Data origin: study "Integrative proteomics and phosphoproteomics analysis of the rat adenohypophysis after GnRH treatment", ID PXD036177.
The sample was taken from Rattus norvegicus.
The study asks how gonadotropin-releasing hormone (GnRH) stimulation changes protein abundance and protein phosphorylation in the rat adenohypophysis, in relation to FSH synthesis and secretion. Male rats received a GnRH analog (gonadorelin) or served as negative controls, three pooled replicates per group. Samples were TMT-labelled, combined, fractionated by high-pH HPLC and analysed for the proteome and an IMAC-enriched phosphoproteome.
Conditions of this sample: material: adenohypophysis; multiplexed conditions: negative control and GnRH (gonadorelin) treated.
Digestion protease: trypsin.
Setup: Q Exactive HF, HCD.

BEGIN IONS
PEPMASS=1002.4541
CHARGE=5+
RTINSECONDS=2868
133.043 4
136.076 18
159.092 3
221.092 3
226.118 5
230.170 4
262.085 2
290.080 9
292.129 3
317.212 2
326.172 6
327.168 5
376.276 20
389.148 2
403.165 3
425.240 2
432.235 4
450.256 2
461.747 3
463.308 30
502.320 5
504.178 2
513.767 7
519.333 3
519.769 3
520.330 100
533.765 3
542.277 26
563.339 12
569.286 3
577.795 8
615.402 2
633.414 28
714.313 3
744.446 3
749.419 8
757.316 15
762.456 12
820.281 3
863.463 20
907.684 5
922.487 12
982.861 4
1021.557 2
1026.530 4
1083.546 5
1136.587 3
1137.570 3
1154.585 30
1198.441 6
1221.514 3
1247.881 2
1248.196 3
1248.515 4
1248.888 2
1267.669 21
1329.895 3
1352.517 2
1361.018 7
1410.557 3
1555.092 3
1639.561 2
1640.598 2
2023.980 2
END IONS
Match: (+229.16)-GYIWNYGAIPQTWEDPGHSDEHTGC(+57.02)C(+57.02)GDNDPIDVC(+57.02)EIGSK(+229.16), 90%
PTMs: a TMT 6/10/11-plex tag on the N-terminus, carbamidomethylation on C25, carbamidomethylation on C26, carbamidomethylation on C35 and a TMT 6/10/11-plex tag on K40
Theoretical neutral mass: 5007.2216 Da
Mass error: +2.5 ppm
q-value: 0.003
Protein match: inorganic diphosphatase (Ppa1, Q499R7)
Residues: 131-170
Precursor neutral mass: 5007.234 Da
Peak labels: 520.330 (y3), 463.308 (y2), 1154.585 (b8), 633.414 (y4), 1267.669 (b9), 376.276 (y1), 863.463 (b5), 136.076 (Imm-Y), 757.316 (PQTWED internal), 762.456 (y5), 922.487 (y6), 563.339 (b3), 290.080 (C(+57.02)E internal), 749.419 (b4), 326.172 (DPI internal), 502.320 (y3-H2O), 1083.546 (b7), 226.118 (PQ internal), 327.168 (PQT internal), 133.043 (Imm-C(cam)), 230.170 (whole tag), 1026.530 (b6), 1329.895 (b33+++), 1136.587 (y8), 1221.514 (b30+++), 403.165 (C(+57.02)EI internal), 221.092 (YG internal), 714.313 (PIDVC(+57.02)E internal), 159.092 (Imm-W), 461.747 (y6++), 744.446 (y5-H2O), 292.129 (YGA internal), 450.256 (b2), 262.085 (C(+57.02)E-CO internal), 389.148 (VC(+57.02)E internal), 1021.557 (y7), 504.178 (DVC(+57.02)E internal), 2023.980 (b15), 317.212 (y4++), 615.402 (y4-H2O), 425.240 (PIDV internal)